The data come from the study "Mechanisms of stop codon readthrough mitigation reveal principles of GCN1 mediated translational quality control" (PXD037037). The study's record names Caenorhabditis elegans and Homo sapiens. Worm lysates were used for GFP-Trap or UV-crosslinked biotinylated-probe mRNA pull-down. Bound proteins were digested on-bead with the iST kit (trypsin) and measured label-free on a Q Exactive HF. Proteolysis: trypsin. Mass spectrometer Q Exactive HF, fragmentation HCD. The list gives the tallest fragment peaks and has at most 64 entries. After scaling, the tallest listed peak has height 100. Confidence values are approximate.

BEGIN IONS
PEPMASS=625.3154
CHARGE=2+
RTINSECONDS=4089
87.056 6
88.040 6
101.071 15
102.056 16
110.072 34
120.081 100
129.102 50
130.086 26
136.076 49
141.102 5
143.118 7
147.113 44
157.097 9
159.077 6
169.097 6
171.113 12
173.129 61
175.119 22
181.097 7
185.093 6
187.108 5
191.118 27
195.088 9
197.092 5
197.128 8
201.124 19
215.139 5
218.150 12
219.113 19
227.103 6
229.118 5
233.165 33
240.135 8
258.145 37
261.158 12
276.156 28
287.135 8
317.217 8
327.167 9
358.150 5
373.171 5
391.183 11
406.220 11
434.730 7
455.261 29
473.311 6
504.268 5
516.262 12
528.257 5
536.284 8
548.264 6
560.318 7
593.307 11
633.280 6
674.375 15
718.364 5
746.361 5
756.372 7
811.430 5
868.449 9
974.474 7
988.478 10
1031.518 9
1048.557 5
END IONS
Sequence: FAYGHGLIDEK, probability 0.99
Chemical formula: C58H84N14O17
Theoretical neutral mass: 1248.6139 Da
Cleavages seen: 9 of 10
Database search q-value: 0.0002
Protein: Serine carboxypeptidase ctsa-1.1 (ctsa-1.1, P52717)
Position in protein: 208-218
Taxon: Caenorhabditis elegans
What each peak is:
* 88.040 = immonium D
* 102.056 = immonium E
* 110.072 = immonium H
* 120.081 = immonium F
* 129.102 = y1-H2O
* 130.086 = y1-NH3
* 136.076 = immonium Y
* 143.118 = int. GL-CO
* 147.113 = y1
* 171.113 = int. GL
* 191.118 = a2
* 195.088 = int. GH
* 201.124 = int. ID-CO
* 219.113 = b2
* 229.118 = int. ID
* 258.145 = y2-H2O
* 276.156 = y2
* 358.150 = int. YGH
* 373.171 = y3-H2O
* 391.183 = y3
* 406.220 = y7(2+)
* 434.730 = y8(2+)
* 504.268 = y4
* 516.262 = y9(2+)
* 633.280 = b6
* 674.375 = y6
* 718.364 = a7
* 746.361 = b7
* 811.430 = y7
* 868.449 = y8
* 974.474 = b9
* 1031.518 = y9